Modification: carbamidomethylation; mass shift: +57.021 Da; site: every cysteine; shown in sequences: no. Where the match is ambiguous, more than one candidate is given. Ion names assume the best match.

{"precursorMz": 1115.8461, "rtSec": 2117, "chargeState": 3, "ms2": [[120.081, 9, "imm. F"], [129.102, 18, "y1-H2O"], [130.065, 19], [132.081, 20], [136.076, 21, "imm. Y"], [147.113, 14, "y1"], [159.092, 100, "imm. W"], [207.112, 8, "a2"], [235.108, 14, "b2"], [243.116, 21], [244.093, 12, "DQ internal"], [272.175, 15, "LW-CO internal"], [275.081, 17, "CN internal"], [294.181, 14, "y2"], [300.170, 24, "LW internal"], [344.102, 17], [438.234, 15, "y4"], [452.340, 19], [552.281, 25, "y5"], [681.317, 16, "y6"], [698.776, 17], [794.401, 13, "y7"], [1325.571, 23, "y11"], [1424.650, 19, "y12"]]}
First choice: YADQDQNSICNSLLWLVENCQLENGSFK (confidence 90%)
PTMs: only the fixed ones | Monoisotopic mass: 3344.5078 Da | Precursor mass error: +2.6 ppm | Cleavages seen: 9 of 27 | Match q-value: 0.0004 | Protein's organism: Equus caballus | Measured neutral mass: 3344.516 Da | Stretches of unproven order: Y1-A2, D3-L16, E18-Q21, G25-S26

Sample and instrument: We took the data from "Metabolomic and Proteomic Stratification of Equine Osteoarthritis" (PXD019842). Sample organism: Equus caballus. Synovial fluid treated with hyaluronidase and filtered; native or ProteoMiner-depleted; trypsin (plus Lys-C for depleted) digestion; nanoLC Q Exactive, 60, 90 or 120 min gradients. Sample details: material: synovial fluid; extract: ProteoMiner depleted. The protein sample was treated with trypsin for digestion. Acquisition was done on Q Exactive.